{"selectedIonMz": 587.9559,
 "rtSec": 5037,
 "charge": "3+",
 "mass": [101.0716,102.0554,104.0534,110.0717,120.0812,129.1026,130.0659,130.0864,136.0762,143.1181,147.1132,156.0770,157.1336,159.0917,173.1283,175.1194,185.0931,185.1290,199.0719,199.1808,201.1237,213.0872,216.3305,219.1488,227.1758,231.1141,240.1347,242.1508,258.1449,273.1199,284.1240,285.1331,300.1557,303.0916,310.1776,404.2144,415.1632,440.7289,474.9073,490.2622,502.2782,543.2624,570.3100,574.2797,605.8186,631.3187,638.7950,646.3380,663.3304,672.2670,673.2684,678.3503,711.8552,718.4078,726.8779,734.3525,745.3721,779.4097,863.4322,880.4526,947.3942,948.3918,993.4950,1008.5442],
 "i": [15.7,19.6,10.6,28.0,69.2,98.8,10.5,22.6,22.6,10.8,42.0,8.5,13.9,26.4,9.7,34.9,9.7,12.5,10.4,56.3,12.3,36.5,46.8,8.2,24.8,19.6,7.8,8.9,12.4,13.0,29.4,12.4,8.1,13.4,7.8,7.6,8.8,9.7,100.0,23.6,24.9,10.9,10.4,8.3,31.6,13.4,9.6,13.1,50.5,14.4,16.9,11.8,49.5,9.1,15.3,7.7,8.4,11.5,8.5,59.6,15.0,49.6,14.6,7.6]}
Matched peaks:
* 101.0716 = imm. Q
* 102.0554 = imm. E
* 104.0534 = imm. M
* 110.0717 = imm. H
* 129.1026 = y1-H2O
* 130.0659 = y2-NH3 2+
* 130.0864 = y1-NH3
* 147.1132 = y1
* 199.0719 = a2
* 258.1449 = y2-H2O
* 284.1240 = internal PDA
* 404.2144 = y3
* 415.1632 = internal PDAM
* 440.7289 = y7 2+
* 474.9073 = y12 3+
* 543.2624 = internal PDAMK
* 605.8186 = y10 2+
* 646.3380 = y5
* 663.3304 = y11 2+
* 711.8552 = y12 2+
* 863.4322 = y7-NH3
* 880.4526 = y7
* 1008.5442 = y8
Candidate peptides:
1. (-17.03)-QDLPDAMKPHEIQEK (almost certain, 99%)
Modified residues: cyclisation to pyroglutamate on the N-terminus
Elemental formula: C76H120N20O26S
Precursor mass error: +3.1 ppm
Intensity explained: 46%
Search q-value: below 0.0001
Protein: ADP-ribosylation factor 6 (ARF6, P62330)
Location: 124-138

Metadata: The origin of the sample is Homo sapiens. Conditions of this sample: material: brain tissue; clinical group: idiopathic Parkinson's disease. Digestion protease: trypsin. These are HCD spectra acquired on Q Exactive HF.